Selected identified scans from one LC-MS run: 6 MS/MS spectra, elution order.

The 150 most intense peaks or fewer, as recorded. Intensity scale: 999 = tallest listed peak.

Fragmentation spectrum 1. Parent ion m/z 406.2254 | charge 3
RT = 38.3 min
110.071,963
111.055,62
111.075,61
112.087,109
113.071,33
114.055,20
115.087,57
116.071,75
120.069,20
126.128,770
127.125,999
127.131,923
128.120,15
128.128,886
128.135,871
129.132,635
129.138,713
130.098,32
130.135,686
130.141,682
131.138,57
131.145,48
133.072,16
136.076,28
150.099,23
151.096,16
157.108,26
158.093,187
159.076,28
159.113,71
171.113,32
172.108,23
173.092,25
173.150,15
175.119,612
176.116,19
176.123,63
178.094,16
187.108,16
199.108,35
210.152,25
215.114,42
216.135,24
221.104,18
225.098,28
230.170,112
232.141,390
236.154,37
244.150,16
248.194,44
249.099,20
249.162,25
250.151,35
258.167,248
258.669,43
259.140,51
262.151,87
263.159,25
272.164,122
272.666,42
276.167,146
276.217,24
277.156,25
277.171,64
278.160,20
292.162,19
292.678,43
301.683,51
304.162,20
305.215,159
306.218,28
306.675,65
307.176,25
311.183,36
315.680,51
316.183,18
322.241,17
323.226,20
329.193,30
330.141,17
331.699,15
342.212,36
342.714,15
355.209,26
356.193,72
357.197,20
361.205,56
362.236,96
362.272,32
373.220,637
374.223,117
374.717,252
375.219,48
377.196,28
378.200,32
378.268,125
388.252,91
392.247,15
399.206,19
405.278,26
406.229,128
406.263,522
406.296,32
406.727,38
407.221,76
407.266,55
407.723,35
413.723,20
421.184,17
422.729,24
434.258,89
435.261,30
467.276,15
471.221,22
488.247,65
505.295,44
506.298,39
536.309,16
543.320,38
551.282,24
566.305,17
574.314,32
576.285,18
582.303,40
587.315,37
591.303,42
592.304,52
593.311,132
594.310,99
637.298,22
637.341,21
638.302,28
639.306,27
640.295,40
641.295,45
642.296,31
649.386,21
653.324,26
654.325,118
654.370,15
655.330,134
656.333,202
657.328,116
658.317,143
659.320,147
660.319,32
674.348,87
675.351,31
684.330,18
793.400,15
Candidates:
1. (+304.21)-THSVDPTR (0.99)
Calculated mass: 1215.6532 Da
Matched intensity: 69%
Backbone bonds with an ion: 6 of 7
Species: Homo sapiens
Peaks accounted for: 127.125 reporter ion, 110.071 H immonium, 127.131 reporter ion, 128.128 reporter ion, 128.135 reporter ion, 126.128 reporter ion, 129.138 reporter ion, 130.135 reporter ion, 130.141 reporter ion, 373.220 y(3), 129.132 reporter ion, 175.119 y(1), 656.333 y(6)-H2O, 158.093 y(1)-NH3, 305.215 cleaved tag, 276.167 y(2), 378.268 a(1), 272.164 b(2)^2, 374.223 y(3) isotope, 112.087 R-NH3 immonium, 674.348 y(6), 356.193 y(3)-NH3, 159.113 internal SV-CO, 488.247 y(4), 306.675 b(3)-H2O^2, 277.171 y(2) isotope, 176.123 y(1) isotope, 111.075 H immonium isotope, 131.138 reporter ion, 315.680 b(3)^2, 259.140 y(2)-NH3, 131.145 reporter ion, 272.666 b(2)^2 isotope, 543.320 b(2), 587.315 y(5), 199.108 internal PT, 171.113 internal PT-CO, 675.351 y(6) isotope, 306.218 cleaved tag isotope, 225.098 internal HS, 157.108 y(1)-H2O, 355.209 y(3)-H2O, 307.176 b(3)-H2O^2 isotope, 263.159 b(2)-H2O^2, 422.729 b(5)^2, 471.221 y(4)-NH3, 357.197 y(3)-NH3 isotope, 413.723 b(5)-H2O^2, 316.183 b(3)^2 isotope, 187.108 internal SV, 793.400 y(7)-H2O

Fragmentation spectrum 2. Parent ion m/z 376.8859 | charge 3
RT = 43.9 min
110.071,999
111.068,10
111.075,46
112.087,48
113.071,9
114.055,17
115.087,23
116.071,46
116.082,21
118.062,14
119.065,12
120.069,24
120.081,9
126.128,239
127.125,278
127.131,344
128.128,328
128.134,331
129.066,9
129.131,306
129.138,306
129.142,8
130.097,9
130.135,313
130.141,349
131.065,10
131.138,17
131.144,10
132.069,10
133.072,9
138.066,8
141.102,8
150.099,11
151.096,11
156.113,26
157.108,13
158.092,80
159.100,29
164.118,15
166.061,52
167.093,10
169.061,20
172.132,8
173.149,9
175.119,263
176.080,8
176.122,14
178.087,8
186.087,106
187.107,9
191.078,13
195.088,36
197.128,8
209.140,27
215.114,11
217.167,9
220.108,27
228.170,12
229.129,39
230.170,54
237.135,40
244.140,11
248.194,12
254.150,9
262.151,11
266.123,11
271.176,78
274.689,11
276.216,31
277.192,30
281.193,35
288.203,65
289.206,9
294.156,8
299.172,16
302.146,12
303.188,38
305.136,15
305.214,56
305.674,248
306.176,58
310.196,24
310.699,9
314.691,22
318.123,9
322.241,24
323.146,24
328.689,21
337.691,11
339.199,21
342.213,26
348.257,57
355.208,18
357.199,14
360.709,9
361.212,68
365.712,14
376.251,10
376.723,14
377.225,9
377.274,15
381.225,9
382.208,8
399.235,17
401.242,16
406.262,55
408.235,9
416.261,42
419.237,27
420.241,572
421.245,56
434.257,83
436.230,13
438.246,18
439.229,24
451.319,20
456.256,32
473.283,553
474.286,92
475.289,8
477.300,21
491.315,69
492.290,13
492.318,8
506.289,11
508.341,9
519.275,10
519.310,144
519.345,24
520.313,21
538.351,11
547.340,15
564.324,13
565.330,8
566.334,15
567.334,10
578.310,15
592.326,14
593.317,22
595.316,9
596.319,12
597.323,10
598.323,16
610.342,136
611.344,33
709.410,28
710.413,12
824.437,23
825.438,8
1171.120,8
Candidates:
1. (+304.21)-DVHGQLR (0.99)
Calculated mass: 1127.6372 Da
Matched intensity: 80%
Backbone bonds with an ion: 6 of 6
Species: Homo sapiens
Peaks accounted for: 110.071 H immonium, 420.241 b(1), 473.283 y(4), 130.141 reporter ion, 127.131 reporter ion, 128.134 reporter ion, 128.128 reporter ion, 130.135 reporter ion, 129.131 reporter ion, 129.138 reporter ion, 127.125 reporter ion, 175.119 y(1), 305.674 y(5)^2, 126.128 reporter ion, 519.310 b(2), 610.342 y(5), 186.087 internal GQ, 474.286 y(4) isotope, 158.092 y(1)-NH3, 271.176 y(2)-NH3, 491.315 a(2), 288.203 y(2), 306.176 y(5)^2 isotope, 421.245 b(1) isotope, 305.214 cleaved tag, 112.087 R-NH3 immonium, 111.075 H immonium isotope, 416.261 y(3), 237.135 internal VH, 195.088 internal HG, 611.344 y(5) isotope, 456.256 y(4)-NH3, 709.410 y(6), 209.140 internal VH-CO, 323.146 internal HGQ, 593.317 y(5)-NH3, 328.689 b(3)^2, 520.313 b(2) isotope, 355.208 y(6)^2, 399.235 y(3)-NH3, 131.138 reporter ion, 299.172 internal GQL, 176.122 y(1) isotope, 357.199 b(4)^2, 436.230 internal HGQL, 157.108 y(1)-H2O, 710.413 y(6) isotope, 131.144 reporter ion, 167.093 internal HG-CO, 289.206 y(2) isotope, 129.142 reporter ion, 475.289 y(4) 2nd isotope, 294.156 internal VHG, 492.318 a(2) isotope

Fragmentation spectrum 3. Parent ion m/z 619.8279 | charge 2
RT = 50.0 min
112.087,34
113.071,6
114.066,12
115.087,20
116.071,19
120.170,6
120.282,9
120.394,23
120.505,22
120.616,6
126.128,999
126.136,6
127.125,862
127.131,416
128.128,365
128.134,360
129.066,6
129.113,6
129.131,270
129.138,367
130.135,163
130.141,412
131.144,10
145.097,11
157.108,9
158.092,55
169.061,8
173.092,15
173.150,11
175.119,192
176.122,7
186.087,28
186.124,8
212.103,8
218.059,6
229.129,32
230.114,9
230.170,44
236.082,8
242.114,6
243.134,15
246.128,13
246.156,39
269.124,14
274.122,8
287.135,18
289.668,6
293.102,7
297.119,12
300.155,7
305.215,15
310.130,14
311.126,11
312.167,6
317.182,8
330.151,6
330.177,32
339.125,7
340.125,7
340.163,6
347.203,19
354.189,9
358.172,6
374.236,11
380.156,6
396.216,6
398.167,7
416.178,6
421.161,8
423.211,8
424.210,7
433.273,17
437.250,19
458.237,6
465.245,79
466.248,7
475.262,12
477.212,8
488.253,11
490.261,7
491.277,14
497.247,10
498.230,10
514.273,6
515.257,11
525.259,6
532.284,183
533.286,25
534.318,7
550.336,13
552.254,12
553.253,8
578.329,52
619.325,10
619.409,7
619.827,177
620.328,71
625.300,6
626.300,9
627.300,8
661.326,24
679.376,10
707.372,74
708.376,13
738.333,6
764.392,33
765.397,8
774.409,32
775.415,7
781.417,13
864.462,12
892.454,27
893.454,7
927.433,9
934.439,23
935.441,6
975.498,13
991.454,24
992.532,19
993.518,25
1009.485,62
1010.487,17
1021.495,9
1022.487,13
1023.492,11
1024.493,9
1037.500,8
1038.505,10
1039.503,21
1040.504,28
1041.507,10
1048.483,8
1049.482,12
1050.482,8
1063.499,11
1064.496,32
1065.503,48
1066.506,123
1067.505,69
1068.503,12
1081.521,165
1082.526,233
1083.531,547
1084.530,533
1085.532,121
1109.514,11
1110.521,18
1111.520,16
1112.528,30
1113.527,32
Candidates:
1. (+304.21)-C(+57.02)LEGQTAR (0.99)
Calculated mass: 1237.6410 Da
Matched intensity: 65%
Backbone bonds with an ion: 7 of 7
Species: Homo sapiens
Peaks accounted for: 126.128 reporter ion, 127.125 reporter ion, 127.131 reporter ion, 130.141 reporter ion, 129.138 reporter ion, 128.128 reporter ion, 128.134 reporter ion, 129.131 reporter ion, 175.119 y(1), 532.284 y(5), 619.827 parent^2, 130.135 reporter ion, 465.245 b(1), 707.372 b(3), 620.328 parent^2 isotope, 158.092 y(1)-NH3, 578.329 b(2), 246.156 y(2), 112.087 R-NH3 immonium, 764.392 b(4), 229.129 y(2)-NH3, 330.177 y(3)-NH3, 774.409 y(7), 892.454 b(5), 533.286 y(5) isotope, 661.326 y(6), 437.250 a(1), 347.203 y(3), 287.135 internal GQT, 305.215 cleaved tag, 269.124 internal GQT-H2O, 550.336 a(2), 708.376 b(3) isotope, 864.462 a(5), 475.262 y(4), 515.257 y(5)-NH3, 679.376 a(3), 131.144 reporter ion, 157.108 y(1)-H2O, 765.397 b(4) isotope, 893.454 b(5) isotope, 466.248 b(1) isotope, 300.155 internal LEG, 176.122 y(1) isotope, 775.415 y(7) isotope, 129.113 R immonium, 126.136 reporter ion, 458.237 y(4)-NH3, 358.172 internal GQTA, 416.178 internal EGQT, 514.273 y(5)-H2O

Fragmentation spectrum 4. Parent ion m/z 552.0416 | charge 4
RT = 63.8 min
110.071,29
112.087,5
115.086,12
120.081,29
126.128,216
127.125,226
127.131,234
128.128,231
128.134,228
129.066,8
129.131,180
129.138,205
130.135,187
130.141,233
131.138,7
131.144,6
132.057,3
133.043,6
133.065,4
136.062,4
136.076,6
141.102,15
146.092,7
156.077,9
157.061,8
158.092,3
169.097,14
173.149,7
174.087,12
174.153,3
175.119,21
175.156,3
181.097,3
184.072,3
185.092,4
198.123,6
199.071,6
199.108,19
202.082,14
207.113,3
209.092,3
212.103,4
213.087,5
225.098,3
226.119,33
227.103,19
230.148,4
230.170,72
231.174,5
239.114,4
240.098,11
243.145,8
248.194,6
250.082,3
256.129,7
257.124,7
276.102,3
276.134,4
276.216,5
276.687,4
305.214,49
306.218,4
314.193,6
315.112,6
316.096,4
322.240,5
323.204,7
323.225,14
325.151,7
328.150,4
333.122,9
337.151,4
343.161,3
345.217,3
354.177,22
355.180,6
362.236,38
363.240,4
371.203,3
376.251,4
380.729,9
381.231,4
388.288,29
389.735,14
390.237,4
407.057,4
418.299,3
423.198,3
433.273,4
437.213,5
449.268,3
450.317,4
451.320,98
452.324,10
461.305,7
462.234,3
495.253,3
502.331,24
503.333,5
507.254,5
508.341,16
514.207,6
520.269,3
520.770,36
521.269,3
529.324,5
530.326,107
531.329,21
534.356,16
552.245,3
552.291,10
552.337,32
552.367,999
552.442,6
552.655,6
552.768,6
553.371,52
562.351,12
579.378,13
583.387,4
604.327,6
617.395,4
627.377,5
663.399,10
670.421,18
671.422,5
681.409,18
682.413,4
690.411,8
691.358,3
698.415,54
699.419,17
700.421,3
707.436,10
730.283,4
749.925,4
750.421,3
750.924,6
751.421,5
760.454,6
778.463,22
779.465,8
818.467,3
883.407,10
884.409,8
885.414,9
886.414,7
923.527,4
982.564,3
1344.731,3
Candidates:
1. (+304.21)-GPAPAPQQC(+57.02)SEPETK(+304.21) (0.99)
Calculated mass: 2204.1393 Da
Matched intensity: 57%
Backbone bonds with an ion: 9 of 14
Species: Homo sapiens
Peaks accounted for: 127.131 reporter ion, 130.141 reporter ion, 128.128 reporter ion, 128.134 reporter ion, 127.125 reporter ion, 126.128 reporter ion, 129.138 reporter ion, 130.135 reporter ion, 129.131 reporter ion, 530.326 b(3), 451.320 y(1), 698.415 b(5), 305.214 cleaved tag, 362.236 b(1), 502.331 a(3), 354.177 internal PQQ, 778.463 y(4), 531.329 b(3) isotope, 670.421 a(5), 681.409 y(3), 699.419 b(5) isotope, 534.356 y(2)-H2O, 389.735 y(4)^2, 452.324 y(1) isotope, 663.399 y(3)-H2O, 380.729 y(4)-H2O^2, 779.465 y(4) isotope, 131.138 reporter ion, 131.144 reporter ion, 355.180 internal PQQ isotope, 133.043 C(cam) immonium, 760.454 y(4)-H2O, 514.207 internal PQQC(+57.02), 627.377 b(4), 503.333 a(3) isotope, 671.422 a(5) isotope, 381.231 y(4)-H2O^2 isotope, 682.413 y(3) isotope, 306.218 cleaved tag isotope, 363.240 b(1) isotope, 276.687 y(2)^2, 730.283 internal PQQC(+57.02)SE, 390.237 y(4)^2 isotope, 328.150 internal PET, 923.527 b(7), 700.421 b(5) 2nd isotope

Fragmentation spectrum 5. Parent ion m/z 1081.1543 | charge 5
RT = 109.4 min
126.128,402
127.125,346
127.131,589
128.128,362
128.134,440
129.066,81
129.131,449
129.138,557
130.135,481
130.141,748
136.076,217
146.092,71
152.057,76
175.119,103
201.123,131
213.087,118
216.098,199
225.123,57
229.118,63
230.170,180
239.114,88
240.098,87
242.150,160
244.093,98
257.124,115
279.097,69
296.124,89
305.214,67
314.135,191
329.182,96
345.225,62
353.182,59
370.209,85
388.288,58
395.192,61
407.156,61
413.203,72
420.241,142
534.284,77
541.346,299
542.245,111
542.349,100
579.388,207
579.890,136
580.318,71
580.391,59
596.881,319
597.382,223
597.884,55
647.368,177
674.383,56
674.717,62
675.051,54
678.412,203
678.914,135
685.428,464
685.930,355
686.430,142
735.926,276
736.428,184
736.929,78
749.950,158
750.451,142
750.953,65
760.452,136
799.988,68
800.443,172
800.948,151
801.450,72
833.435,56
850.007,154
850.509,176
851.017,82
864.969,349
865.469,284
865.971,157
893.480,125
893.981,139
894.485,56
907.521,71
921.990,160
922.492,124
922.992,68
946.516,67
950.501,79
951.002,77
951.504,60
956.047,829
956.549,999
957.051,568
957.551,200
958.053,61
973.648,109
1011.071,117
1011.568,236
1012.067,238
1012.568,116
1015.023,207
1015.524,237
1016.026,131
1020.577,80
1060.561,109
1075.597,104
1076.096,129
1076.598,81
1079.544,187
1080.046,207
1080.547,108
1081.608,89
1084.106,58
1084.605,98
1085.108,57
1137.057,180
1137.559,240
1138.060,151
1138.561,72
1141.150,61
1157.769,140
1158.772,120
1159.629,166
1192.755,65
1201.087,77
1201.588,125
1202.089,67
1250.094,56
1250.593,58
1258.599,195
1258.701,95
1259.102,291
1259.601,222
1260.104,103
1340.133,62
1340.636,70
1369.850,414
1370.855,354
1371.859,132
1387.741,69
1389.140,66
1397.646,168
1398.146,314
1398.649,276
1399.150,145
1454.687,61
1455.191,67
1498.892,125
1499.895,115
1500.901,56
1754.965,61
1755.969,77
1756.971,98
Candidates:
1. (+304.21)-DNILK(+304.21)YDEEGGGEEDQDYDLSQLQQPDTVEPDAIK(+304.21)PVGIR (0.99)
Calculated mass: 5400.7307 Da
Matched intensity: 90%
Backbone bonds with an ion: 30 of 39
Species: Homo sapiens
Peaks accounted for: 956.549 y(15)^2 isotope, 956.047 y(15)^2, 130.141 reporter ion, 127.131 reporter ion, 957.051 y(15)^2 2nd isotope, 129.138 reporter ion, 130.135 reporter ion, 685.428 y(10)^2, 129.131 reporter ion, 128.134 reporter ion, 1369.850 y(10), 126.128 reporter ion, 128.128 reporter ion, 685.930 y(10)^2 isotope, 1370.855 y(10) isotope, 864.969 b(9)^2, 127.125 reporter ion, 596.881 b(5)^2, 1398.146 b(19)^2 isotope, 541.346 y(5), 1259.102 b(17)^2 isotope, 865.469 b(9)^2 isotope, 735.926 b(7)^2, 1398.649 b(19)^2 2nd isotope, 1137.559 b(15)^2 isotope, 1012.067 y(16)-NH3^2 isotope, 1015.524 b(13)^2 isotope, 1011.568 y(16)-NH3^2, 597.382 b(5)^2 isotope, 1259.601 b(17)^2 2nd isotope, 136.076 Y immonium, 1015.023 b(13)^2, 1080.046 b(14)^2 isotope, 579.388 y(8)^2, 678.412 b(6)^2, 957.551 y(15)^2 3rd isotope, 216.098 internal SQ, 1258.599 b(17)^2, 314.135 internal PDT, 1079.544 b(14)^2, 736.428 b(7)^2 isotope, 1137.057 b(15)^2, 647.368 b(3), 850.509 y(13)^2 isotope, 800.443 b(8)^2, 1397.646 b(19)^2, 921.990 b(11)^2, 242.150 internal QL, 749.950 y(11)^2, 865.971 b(9)^2 2nd isotope, 850.007 y(13)^2, 1138.060 b(15)^2 2nd isotope, 800.948 b(8)^2 isotope, 1399.150 b(19)^2 3rd isotope, 686.430 y(10)^2 2nd isotope, 750.451 y(11)^2 isotope, 420.241 b(1), 1157.769 y(8), 893.981 b(10)^2 isotope, 760.452 b(4), 579.890 y(8)^2 isotope, 678.914 b(6)^2 isotope, 1371.859 y(10) 2nd isotope, 201.123 internal LS, 1016.026 b(13)^2 2nd isotope, 1076.096 y(17)-NH3^2 isotope, 893.480 b(10)^2, 1498.892 y(11), 1201.588 b(16)^2 isotope, 922.492 b(11)^2 isotope, 1158.772 y(8) isotope, 213.087 internal PD, 1011.071 y(16)-H2O^2, 1012.568 y(16)-NH3^2 2nd isotope, 257.124 internal QQ, 1499.895 y(11) isotope, 542.245 internal PDTVE, 973.648 y(6), 1080.547 b(14)^2 2nd isotope, 1075.597 y(17)-NH3^2, 175.119 y(1), 1260.104 b(17)^2 3rd isotope, 542.349 y(5) isotope, 244.093 internal DQ, 1084.605 y(17)^2 isotope, 329.182 internal LSQ, 296.124 internal PDT-H2O, 370.209 internal QLQ, 851.017 y(13)^2 2nd isotope, 1076.598 y(17)-NH3^2 2nd isotope, 950.501 b(12)^2, 736.929 b(7)^2 2nd isotope, 1201.087 b(16)^2, 534.284 b(2), 951.002 b(12)^2 isotope, 413.203 internal PDTV, 801.450 b(8)^2 2nd isotope, 1138.561 b(15)^2 3rd isotope, 907.521 y(14)^2, 1340.636 b(18)^2 isotope, 279.097 internal YD, 922.992 b(11)^2 2nd isotope, 1202.089 b(16)^2 2nd isotope, 305.214 cleaved tag, 1389.140 b(19)-NH3^2, 1192.755 b(5), 750.953 y(11)^2 2nd isotope, 229.118 internal DL, 345.225 y(3), 1340.133 b(18)^2, 407.156 internal QDY, 951.504 b(12)^2 2nd isotope, 580.391 y(8)^2 2nd isotope, 1084.106 y(17)^2, 1085.108 y(17)^2 2nd isotope, 894.485 b(10)^2 2nd isotope, 1500.901 y(11) 2nd isotope, 597.884 b(5)^2 2nd isotope

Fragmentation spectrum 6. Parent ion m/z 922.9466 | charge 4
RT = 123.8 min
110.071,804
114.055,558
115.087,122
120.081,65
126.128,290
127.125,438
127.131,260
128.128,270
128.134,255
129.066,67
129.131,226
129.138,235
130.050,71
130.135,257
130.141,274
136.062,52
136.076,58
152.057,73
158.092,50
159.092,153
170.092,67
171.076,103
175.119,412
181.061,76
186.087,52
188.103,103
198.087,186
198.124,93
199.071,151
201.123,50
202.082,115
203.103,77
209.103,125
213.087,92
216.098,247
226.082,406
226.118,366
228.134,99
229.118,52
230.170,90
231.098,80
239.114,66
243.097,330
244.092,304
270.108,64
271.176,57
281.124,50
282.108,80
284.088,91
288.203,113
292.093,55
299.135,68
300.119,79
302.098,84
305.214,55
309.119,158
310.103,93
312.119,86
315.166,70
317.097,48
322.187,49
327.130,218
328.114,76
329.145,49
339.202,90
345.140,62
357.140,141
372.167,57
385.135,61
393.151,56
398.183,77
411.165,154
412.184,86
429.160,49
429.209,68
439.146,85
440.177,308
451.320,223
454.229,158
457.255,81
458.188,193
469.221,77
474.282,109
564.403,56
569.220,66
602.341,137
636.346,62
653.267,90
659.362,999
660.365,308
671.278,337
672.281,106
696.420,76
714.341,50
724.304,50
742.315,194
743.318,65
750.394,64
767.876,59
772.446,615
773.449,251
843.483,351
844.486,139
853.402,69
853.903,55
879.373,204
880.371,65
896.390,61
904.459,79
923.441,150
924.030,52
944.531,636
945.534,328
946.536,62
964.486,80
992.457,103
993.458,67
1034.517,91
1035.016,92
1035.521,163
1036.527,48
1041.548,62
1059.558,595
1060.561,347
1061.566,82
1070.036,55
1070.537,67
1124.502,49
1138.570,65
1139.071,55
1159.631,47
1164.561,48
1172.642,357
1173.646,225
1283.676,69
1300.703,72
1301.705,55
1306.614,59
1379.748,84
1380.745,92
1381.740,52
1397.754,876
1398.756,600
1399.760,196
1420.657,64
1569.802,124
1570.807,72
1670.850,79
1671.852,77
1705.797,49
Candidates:
1. (+42.01)-AENTEGDLNSNLLHAPYHTGDPQLDTAIGQWLR (0.99)
Calculated mass: 3687.7554 Da
Matched intensity: 81%
Backbone bonds with an ion: 22 of 32
Species: Homo sapiens
Peaks accounted for: 659.362 y(5), 1397.754 y(12), 110.071 H immonium, 944.531 y(8), 772.446 y(6), 1398.756 y(12) isotope, 1059.558 y(9), 114.055 b(1), 127.125 reporter ion, 175.119 y(1), 226.082 internal EN-H2O, 226.118 internal PQ, 1172.642 y(10), 843.483 y(7), 1060.561 y(9) isotope, 671.278 internal PYHTGD, 243.097 b(2), 945.534 y(8) isotope, 440.177 b(4)-H2O, 660.365 y(5) isotope, 244.092 internal EN, 126.128 reporter ion, 130.141 reporter ion, 128.128 reporter ion, 127.131 reporter ion, 130.135 reporter ion, 128.134 reporter ion, 773.449 y(6) isotope, 216.098 internal NT, 129.138 reporter ion, 129.131 reporter ion, 1173.646 y(10) isotope, 327.130 internal ENT-H2O, 1399.760 y(12) 2nd isotope, 458.188 b(4), 198.087 internal NT-H2O, 1035.521 y(18)^2 2nd isotope, 454.229 internal DPQL, 411.165 internal HTGD, 159.092 W immonium, 357.140 b(3), 844.486 y(7) isotope, 602.341 y(4), 209.103 internal HA, 1569.802 y(14), 202.082 internal NS, 288.203 y(2), 474.282 y(3), 672.281 internal PYHTGD isotope, 188.103 internal NT-CO, 228.134 internal LN, 198.124 internal PQ-CO, 213.087 internal DP, 1035.016 y(18)^2 isotope, 1380.745 y(12)-H2O isotope, 1034.517 y(18)^2, 284.088 internal EGD-H2O, 339.202 internal PQL, 1379.748 y(12)-H2O, 302.098 internal EGD, 1061.566 y(9) 2nd isotope, 457.255 y(3)-NH3, 231.098 internal TE, 904.459 y(16)^2, 1670.850 y(15), 203.103 internal TE-CO, 469.221 internal HAPY, 398.183 internal PYH, 1671.852 y(15) isotope, 1570.807 y(14) isotope, 1300.703 y(11), 315.166 internal LNS, 1283.676 y(11)-NH3, 429.209 internal LNSN, 1070.537 y(19)^2 isotope, 569.220 b(5)-H2O, 239.114 internal HT, 1138.570 y(20)^2, 270.108 internal GDP, 345.140 internal ENT, 946.536 y(8) 2nd isotope, 1041.548 y(9)-H2O, 1306.614 b(24)-H2O^2, 136.076 Y immonium, 271.176 y(2)-NH3, 372.167 internal GQW, 1070.036 y(19)^2, 1139.071 y(20)^2 isotope, 1301.705 y(11) isotope, 1381.740 y(12)-H2O 2nd isotope, 186.087 internal GQ, 229.118 internal DL, 201.123 internal DL-CO, 158.092 y(1)-NH3, 329.145 a(3), 322.187 internal LHA

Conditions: The analysed material came from Homo sapiens. Protein cleavage by trypsin. Mass spectrometer: Orbitrap Exploris 480. Fragmentation method: HCD.